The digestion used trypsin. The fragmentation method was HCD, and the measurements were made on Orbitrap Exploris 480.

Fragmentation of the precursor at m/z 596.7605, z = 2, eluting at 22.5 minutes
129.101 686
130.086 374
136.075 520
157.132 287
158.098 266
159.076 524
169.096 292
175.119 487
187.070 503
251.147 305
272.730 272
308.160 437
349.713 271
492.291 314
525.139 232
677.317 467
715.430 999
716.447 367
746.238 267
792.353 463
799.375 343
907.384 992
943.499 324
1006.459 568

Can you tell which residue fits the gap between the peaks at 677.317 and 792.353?
The difference is 115.036, which corresponds to aspartate (D), residue mass 115.027.

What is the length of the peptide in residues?
Number of residues: 10.

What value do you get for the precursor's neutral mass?
Taking the proton mass 1.00728 off the m/z and then multiplying by 2 gives 1191.506 Da.

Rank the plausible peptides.
* GEVDDEMIER - 99%

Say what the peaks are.
159.076 a2, 175.119 y1, 187.070 b2, 677.317 y5, 792.353 y6, 907.384 y7, 1006.459 y8

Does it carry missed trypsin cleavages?
The peptide contains none.

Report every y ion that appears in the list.
y1, y5, y6, y7 and y8.

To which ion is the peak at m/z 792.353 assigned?
mz=792.353; ion=y6; description=the last 6 residues (DEMIER), charge 1+

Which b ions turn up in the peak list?
b2.